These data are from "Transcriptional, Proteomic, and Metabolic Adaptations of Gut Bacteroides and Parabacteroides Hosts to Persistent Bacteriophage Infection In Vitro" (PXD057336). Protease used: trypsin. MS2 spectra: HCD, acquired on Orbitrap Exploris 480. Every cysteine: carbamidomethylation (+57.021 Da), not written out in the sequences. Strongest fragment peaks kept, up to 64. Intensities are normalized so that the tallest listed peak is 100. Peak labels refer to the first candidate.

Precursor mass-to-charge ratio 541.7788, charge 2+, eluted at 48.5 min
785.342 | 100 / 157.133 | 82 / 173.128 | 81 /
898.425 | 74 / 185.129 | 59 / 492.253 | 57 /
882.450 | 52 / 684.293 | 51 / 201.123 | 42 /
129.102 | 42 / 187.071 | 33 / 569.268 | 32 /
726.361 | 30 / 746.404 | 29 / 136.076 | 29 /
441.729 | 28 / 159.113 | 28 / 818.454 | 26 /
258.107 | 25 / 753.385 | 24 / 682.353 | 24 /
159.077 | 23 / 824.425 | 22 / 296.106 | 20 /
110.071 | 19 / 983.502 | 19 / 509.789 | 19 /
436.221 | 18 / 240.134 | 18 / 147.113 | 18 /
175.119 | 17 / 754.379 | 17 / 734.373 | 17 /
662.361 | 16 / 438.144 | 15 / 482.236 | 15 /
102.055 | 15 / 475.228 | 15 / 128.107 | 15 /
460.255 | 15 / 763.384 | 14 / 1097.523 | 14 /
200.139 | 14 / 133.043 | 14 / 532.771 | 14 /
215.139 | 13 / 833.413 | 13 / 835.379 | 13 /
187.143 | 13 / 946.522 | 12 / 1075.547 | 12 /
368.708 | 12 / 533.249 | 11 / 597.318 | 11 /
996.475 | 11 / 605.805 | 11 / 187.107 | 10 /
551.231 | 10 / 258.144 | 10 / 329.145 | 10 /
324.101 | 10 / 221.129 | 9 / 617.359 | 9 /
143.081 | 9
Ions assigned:
136.076,immonium Y
157.133,a2
175.119,y1
185.129,b2
482.236,y4
532.771,precursor-H2O++
569.268,y5
684.293,y6
785.342,y7
898.425,y8
Call: AIITDSYSGR (99%)
Mods: none
Molecular formula: C46H75N13O17
Error: +2.5 ppm
Order not fixed by the main ion series: A1-I2, Y7-G9
Probable co-eluting peptide: DAAAASLYGSR, charge 2, m/z 541.27; its peaks: b2 187.071, b3 258.107, b4 329.145, y6 682.353, y7 753.385, y8 824.425